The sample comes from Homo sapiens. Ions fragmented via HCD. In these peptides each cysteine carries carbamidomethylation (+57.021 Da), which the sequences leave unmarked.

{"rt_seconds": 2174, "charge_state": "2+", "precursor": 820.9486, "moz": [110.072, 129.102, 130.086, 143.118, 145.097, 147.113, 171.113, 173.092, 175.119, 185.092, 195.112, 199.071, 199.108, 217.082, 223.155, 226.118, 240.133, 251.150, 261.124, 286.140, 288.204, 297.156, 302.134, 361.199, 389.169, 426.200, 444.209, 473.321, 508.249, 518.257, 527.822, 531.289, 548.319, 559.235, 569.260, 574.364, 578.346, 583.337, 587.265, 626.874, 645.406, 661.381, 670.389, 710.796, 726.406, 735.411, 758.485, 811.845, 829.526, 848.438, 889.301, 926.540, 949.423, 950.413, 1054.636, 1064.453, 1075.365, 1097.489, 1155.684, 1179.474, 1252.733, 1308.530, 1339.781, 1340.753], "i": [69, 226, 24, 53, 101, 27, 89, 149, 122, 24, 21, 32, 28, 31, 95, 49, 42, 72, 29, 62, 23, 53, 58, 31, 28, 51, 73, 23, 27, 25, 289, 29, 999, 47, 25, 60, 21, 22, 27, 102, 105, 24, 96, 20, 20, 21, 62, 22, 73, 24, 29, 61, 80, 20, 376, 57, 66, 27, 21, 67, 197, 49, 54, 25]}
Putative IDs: {"TAESPTPQALATGIRK": "99%"}
Chemical formula: C70H121N21O24
Share of listed intensity explained: 46%
Source protein: Uroporphyrinogen-III synthase (Mgu, P10746)
Residues: 242-257
Order not shown by the fragments: T1-A2, P7-Q8, G13-R15
Annotated peaks:
129.102 y(1)-H2O
130.086 y(1)-NH3
145.097 a(2)
147.113 y(1)
173.092 b(2)
286.140 int. SPT
297.156 int. PQA
302.134 b(3)
389.169 b(4)
473.321 y(4)
527.822 y(10)^2
569.260 b(6)-H2O
574.364 y(5)
578.346 y(11)^2
587.265 b(6)
626.874 y(12)^2
645.406 y(6)
661.381 y(13)-H2O^2
670.389 y(13)^2
726.406 y(14)-NH3^2
758.485 y(7)
829.526 y(8)
1054.636 y(10)
1155.684 y(11)
1252.733 y(12)
1339.781 y(13)